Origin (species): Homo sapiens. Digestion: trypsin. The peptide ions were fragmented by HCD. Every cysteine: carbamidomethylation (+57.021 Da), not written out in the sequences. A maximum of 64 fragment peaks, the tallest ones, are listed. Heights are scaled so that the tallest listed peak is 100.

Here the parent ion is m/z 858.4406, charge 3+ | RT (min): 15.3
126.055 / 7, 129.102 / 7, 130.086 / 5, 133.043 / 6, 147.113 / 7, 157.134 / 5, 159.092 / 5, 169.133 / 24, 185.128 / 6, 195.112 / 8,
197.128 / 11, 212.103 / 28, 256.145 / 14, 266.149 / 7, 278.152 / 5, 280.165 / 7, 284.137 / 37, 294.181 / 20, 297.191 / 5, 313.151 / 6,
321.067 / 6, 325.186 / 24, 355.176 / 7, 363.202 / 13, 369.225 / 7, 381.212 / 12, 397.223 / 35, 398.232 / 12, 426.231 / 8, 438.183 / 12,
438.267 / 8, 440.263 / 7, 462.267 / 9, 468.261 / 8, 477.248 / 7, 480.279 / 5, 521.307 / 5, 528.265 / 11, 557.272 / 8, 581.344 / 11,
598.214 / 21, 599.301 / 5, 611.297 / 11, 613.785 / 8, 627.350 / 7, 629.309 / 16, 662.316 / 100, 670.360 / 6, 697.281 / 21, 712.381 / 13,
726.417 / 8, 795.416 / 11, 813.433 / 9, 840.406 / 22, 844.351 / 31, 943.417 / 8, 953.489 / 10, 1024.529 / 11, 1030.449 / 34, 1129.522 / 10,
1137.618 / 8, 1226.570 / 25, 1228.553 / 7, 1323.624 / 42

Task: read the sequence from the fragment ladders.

For precursor m/z 858.4406 and charge 3+: neutral mass 2572.300 Da.

y ions: C-terminus first, starting mass water plus a proton (19.018):
y1 147.113: +128.095 = K
y2 278.152: +131.039 = M
y3 438.183: +160.031 = C(+57.02)
y4 598.214: +160.031 = C(+57.02)
y5 697.281: +99.067 = V
y6 844.351: +147.070 = F
y7 943.417: +99.066 = V
y8 1030.449: +87.032 = S
y9 1129.522: +99.073 = V
y10 1226.570: +97.048 = P
y11 1323.624: +97.054 = P
Gap between the last y ion and the whole peptide (MH+): 1249.68 = an unresolved gap

From the N-terminus, the b series, with one proton (1.007) as its origin:
b2 185.128: +184.121 = possibly A + L/I
b4 468.261: +283.133 = possibly P + W
b5 581.344: +113.083 = L/I
b6 712.381: +131.037 = M
b7 813.433: +101.052 = T
b9 1024.529: +211.096 = possibly N + P
b10 1137.618: +113.089 = L/I

From b 1137.618, y 1323.624 and the neutral mass: 113.07 = L/I

That gives {184.121}{283.133}LMT{211.096}LLPPVSVFVCCMK; these steps do not settle the rest. I and L are not distinguished.

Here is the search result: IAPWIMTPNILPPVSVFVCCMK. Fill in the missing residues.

IA accounts for the 184.121 gap (calc. 184.121).
PW accounts for the 283.133 gap (calc. 283.132).
PN accounts for the 211.096 gap (calc. 211.096).
The whole peptide comes to 2572.308 Da, against 2572.300 measured.

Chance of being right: 0.99
Explained peaks:
| m/z | ion |
|---|---|
| 129.102 | y1-H2O |
| 130.086 | y1-NH3 |
| 133.043 | C(cam) immonium |
| 147.113 | y1 |
| 157.134 | a2 |
| 159.092 | W immonium |
| 169.133 | int(PV-CO) |
| 185.128 | b2 |
| 195.112 | int(PP) |
| 197.128 | int(PV) |
| 212.103 | int(PN) |
| 256.145 | int(PW-CO) |
| 278.152 | y2 |
| 284.137 | int(PW) |
| 294.181 | int(PPV) |
| 313.151 | int(TPN) |
| 321.067 | int(CC) |
| 325.186 | int(PNI) |
| 355.176 | int(APW) |
| 381.212 | int(PPVS) |
| 397.223 | int(PWI) |
| 426.231 | int(TPNI) |
| 438.183 | y3 |
| 438.267 | int(PNIL) |
| 440.263 | a4 |
| 468.261 | b4 |
| 480.279 | int(PPVSV) |
| 528.265 | int(PWIM) |
| 581.344 | b5 |
| 598.214 | y4 |
| 613.785 | y10 2+ |
| 627.350 | int(PPVSVF) |
| 629.309 | int(PWIMT) |
| 662.316 | y11 2+ |
| 697.281 | y5 |
| 712.381 | b6 |
| 795.416 | b7-H2O |
| 813.433 | b7 |
| 844.351 | y6 |
| 943.417 | y7 |
| 1024.529 | b9 |
| 1030.449 | y8 |
| 1129.522 | y9 |
| 1137.618 | b10 |
| 1226.570 | y10 |
| 1323.624 | y11 |